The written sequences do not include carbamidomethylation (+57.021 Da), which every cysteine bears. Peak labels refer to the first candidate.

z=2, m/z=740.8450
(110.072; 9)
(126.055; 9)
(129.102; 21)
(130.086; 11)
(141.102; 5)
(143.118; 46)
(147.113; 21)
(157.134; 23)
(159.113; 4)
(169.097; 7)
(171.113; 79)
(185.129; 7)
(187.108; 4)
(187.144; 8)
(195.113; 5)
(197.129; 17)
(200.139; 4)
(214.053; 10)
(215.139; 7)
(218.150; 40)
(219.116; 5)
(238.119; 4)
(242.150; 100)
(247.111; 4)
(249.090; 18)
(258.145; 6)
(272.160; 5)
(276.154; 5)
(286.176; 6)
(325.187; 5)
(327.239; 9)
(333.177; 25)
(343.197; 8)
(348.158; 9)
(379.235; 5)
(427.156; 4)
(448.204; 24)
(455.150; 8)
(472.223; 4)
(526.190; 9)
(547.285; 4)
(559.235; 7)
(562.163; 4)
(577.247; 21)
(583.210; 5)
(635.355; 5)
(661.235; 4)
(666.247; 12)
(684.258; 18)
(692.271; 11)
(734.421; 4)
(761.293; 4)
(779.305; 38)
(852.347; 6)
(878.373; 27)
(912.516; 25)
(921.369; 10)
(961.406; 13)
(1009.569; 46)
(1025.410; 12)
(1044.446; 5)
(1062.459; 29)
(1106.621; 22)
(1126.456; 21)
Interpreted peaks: y1 at 147.113; y2 at 218.150; y3 at 333.177; y4 at 448.204; y5 at 577.247; y6 at 692.271; y7 at 779.305; y8 at 878.373; y9 at 1025.410; y10 at 1126.456; b2 at 171.113; b3 at 242.150; y1-H2O at 129.102; y1-NH3 at 130.086; y2-H2O at 200.139; y5-H2O at 559.235; y7-H2O at 761.293; y9-CH4SO at 961.406; y10-CH4SO at 1062.459; a2 at 143.118; int(LA-CO) at 157.134; int(VS-CO) at 159.113; int(VS-H2O) at 169.097; int(LA) at 185.129; int(VS) at 187.108; int(IT-CO) at 187.144; int(IT-H2O) at 197.129; int(IT) at 215.139; int(M(ox)V-CO) at 219.116; int(M(ox)V) at 247.111; int(TM(ox)) at 249.090; int(AIT) at 286.176; int(TM(ox)V) at 348.158
Matches:
1. GLAITM(ox)VSDEN(deam)DAK | 99%
Modifications: oxidation on M6 and deamidation on N11
Theoretical neutral mass: 1479.6763 Da
Precursor error: -0.6 ppm
Matched intensity: 70%
Bond coverage: 12 of 13
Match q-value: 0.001
Source protein: RNA helicase (LOC118274820, A0A2H1VKS8)
Residues: 383-396
Protein's organism: Spodoptera frugiperda
Order not fixed by the main ion series: G1-L2

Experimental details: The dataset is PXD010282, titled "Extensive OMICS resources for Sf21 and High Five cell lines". Species in the dataset: Spodoptera frugiperda and Trichoplusia ni. The sample: strain: Sf21; material: cells; extract: tryptic peptides, high pH reversed-phase prefractionated; method: MaxQuant Andromeda peak list, HCD FTMS. Protein cleavage by trypsin. Peaks come from MaxQuant's processed lists, in which most multiply charged fragments are given as 1+.